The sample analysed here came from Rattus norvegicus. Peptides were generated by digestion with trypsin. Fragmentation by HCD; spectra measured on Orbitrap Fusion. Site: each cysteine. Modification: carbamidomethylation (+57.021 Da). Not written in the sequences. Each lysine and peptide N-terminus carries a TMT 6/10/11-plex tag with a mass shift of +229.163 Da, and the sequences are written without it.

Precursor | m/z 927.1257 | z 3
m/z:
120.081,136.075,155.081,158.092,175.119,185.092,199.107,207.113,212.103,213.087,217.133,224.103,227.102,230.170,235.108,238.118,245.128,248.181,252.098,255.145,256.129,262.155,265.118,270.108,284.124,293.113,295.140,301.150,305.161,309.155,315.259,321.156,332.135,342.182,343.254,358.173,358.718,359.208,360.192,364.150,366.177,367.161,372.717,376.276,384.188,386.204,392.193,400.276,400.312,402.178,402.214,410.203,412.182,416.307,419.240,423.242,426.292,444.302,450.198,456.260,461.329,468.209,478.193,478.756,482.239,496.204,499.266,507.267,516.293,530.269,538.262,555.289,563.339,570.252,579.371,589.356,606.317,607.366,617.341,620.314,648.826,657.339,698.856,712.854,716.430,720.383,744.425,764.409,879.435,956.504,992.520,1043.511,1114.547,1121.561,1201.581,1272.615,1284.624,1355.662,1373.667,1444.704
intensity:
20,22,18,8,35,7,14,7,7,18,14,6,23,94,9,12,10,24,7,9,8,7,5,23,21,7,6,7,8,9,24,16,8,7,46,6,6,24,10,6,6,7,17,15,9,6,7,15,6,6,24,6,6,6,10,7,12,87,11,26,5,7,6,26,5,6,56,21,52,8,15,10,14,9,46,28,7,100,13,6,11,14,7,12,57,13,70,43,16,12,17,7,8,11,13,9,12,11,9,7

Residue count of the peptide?
Residue count: 22.

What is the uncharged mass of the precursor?
The m/z less the proton mass (1.00728), all multiplied by 3, is 2778.355 Da.

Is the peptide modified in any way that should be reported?
No, nothing to report.

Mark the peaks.
F immonium at 120.081; Y immonium at 136.075; internal GP at 155.081; y1-NH3+ at 158.092; y1+ at 175.119; internal PD-CO at 185.092; internal TP at 199.107; internal AY-CO at 207.113; internal PD at 213.087; internal PF-CO at 217.133; internal PE at 227.102; cleaved tag at 230.170; internal AY at 235.108; internal PF at 245.128; internal TY at 265.118; internal PDG at 270.108; internal GPE at 284.124; internal YE at 293.113; y2-NH3+ at 305.161; a1+ at 315.259; internal PPF at 342.182; b1+ at 343.254; internal AYE at 364.150; internal PDGP at 367.161; b4++ at 372.717; internal TYH at 402.178; y3-NH3+ at 402.214; internal PEGQ at 412.182; a2+ at 416.307; y3+ at 419.240; b2-H2O+ at 426.292; b2+ at 444.302; b6++ at 478.756; internal PDGPE at 496.204; y4-NH3+ at 499.266; b7++ at 507.267; y4+ at 516.293; a3+ at 579.371; b3-H2O+ at 589.356; b3+ at 607.366; y5+ at 617.341; b9++ at 620.314; b10++ at 648.826; b11++ at 712.854; a4+ at 716.430; b4+ at 744.425; y6+ at 764.409; y7+ at 879.435; b6+ at 956.504; y8+ at 992.520; y9+ at 1121.561; y10+ at 1284.624; y11+ at 1355.662

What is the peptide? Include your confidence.
ITYHPDGPEGQAYEIDFTPPFR, 99%